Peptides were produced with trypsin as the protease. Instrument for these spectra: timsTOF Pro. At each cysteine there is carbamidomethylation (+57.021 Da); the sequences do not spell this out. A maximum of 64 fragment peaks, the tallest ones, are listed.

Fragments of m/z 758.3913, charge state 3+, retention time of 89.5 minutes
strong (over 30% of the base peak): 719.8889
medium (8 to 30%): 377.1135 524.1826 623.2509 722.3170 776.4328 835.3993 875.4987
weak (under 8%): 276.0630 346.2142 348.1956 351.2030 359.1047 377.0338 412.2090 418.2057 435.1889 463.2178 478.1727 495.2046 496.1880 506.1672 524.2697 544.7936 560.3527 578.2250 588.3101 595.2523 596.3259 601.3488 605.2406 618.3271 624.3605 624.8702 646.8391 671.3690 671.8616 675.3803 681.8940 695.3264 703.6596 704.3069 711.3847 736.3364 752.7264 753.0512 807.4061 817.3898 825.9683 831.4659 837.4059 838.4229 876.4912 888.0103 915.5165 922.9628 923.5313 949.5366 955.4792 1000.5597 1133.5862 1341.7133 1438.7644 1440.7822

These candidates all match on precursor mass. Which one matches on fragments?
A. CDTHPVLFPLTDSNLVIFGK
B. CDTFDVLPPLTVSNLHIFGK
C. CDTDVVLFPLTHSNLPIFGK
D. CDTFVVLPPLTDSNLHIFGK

Pick D, CDTFVVLPPLTDSNLHIFGK. The number of matched b and y ions is 3 for A, 7 for B, 4 for C and 16 for D.

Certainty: secure, 99%
Marked peaks:
b2	276.0630
FVV internal	346.2142
y3	351.2030
b3-H2O	359.1047
b3	377.1135
DTFV internal	463.2178
a4	496.1880
b4-H2O	506.1672
b4	524.1826
PPLTD internal	524.2697
a5	595.2523
y5	601.3488
b5-H2O	605.2406
b5	623.2509
y12++	671.3690
b6-H2O	704.3069
y13-NH3++	711.3847
y13++	719.8889
b6	722.3170
precursor-NH3+++	752.7264
y14++	776.4328
a7	807.4061
b7-H2O	817.3898
y15++	825.9683
b7	835.3993
y16++	875.4987
y8	915.5165
y12	1341.7133
y13	1438.7644